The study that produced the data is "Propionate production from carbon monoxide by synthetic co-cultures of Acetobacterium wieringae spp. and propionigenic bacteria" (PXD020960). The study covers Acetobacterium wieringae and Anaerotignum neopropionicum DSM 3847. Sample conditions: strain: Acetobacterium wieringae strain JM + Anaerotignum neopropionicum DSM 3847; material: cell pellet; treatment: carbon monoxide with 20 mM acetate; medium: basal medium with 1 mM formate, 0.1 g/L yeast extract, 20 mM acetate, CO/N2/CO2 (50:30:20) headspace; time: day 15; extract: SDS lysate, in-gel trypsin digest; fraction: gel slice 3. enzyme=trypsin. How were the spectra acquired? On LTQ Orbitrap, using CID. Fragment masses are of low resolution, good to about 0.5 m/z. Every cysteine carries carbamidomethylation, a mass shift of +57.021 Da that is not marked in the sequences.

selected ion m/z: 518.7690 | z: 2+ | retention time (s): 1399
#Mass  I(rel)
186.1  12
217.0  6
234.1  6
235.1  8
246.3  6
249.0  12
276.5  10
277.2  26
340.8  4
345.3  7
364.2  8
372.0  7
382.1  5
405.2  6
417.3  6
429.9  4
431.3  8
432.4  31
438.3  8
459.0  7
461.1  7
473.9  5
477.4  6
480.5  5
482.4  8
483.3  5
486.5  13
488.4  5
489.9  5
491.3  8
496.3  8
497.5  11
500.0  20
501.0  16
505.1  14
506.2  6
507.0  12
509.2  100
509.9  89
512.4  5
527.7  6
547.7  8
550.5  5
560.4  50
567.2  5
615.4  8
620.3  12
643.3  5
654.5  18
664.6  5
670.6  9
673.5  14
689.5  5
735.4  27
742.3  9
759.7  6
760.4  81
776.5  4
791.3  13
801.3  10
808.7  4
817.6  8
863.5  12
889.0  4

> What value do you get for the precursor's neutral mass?
1035.523 Da, found by subtracting 1.00728 from the m/z and multiplying the difference by 2.

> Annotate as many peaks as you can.
246.3 is y2 +VK | 432.4 is y4 +AD | 560.4 is y6 +GA | 673.5 is y7 +L | 760.4 is y8 +S | 277.2 is b2 +FE | 364.2 is b3 +S | 477.4 is b4 +L | 791.3 is b8 | 249.0 is a2 | 509.9 is p-H2O(2+)

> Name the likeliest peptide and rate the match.
FESLGAADVK
Chance of being right: 99%

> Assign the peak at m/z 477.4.
The annotation at m/z 477.4 is b4, which stands for the first 4 residues (FESL), charge 1+.